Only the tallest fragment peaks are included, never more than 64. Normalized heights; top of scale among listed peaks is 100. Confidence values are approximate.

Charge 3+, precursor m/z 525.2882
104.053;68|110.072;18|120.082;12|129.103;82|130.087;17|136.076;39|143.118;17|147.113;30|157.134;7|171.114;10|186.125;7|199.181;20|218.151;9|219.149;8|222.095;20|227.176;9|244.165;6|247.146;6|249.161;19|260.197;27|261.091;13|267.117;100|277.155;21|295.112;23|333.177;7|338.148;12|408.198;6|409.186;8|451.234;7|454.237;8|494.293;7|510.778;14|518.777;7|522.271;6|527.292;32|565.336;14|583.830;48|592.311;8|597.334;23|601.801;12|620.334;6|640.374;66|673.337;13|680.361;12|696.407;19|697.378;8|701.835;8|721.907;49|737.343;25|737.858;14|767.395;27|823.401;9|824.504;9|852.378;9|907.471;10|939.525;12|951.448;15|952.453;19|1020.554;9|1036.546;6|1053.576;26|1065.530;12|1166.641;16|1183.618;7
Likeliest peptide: MYLLNDKVAHELK
Match confidence: 0.99
Modified residues: none; Chemical formula: C71H116N18O20S; Calculated monoisotopic mass: 1572.8334 Da; Explained intensity: 69%; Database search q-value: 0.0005; Precursor neutral mass: 1572.843 Da; Order not shown by the fragments: A9-E11
Ion assignments: 147.113 [y1] | 260.197 [y2] | 597.334 [y5] | 696.407 [y6] | 824.504 [y7] | 939.525 [y8] | 1053.576 [y9] | 527.292 [y9++] | 1166.641 [y10] | 583.830 [y10++] | 640.374 [y11++] | 721.907 [y12++] | 295.112 [b2] | 408.198 [b3] | 129.103 [y1-H2O] | 130.087 [y1-NH3] | 1036.546 [y9-NH3] | 518.777 [y9-NH3++] | 267.117 [a2] | 143.118 [int VA-CO] | 171.114 [int VA] | 199.181 [int LL-CO] | 227.176 [int LL] | 249.161 [int YL-CO] | 277.155 [int YL] | 338.148 [int AHE] | 451.234 [int AHEL] | 104.053 [imm(M)] | 110.072 [imm(H)] | 136.076 [imm(Y)]

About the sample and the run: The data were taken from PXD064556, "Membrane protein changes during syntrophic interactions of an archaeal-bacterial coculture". The study covers Nitratidesulfovibrio vulgaris str. Hildenborough and Methanococcus maripaludis S2. Sample conditions: treatment: monoculture; material: whole cells; medium: CCMA medium, anaerobic, 37 °C; time: stationary phase. Protease used: trypsin. Fragmentation: HCD; instrument: Orbitrap Exploris 480.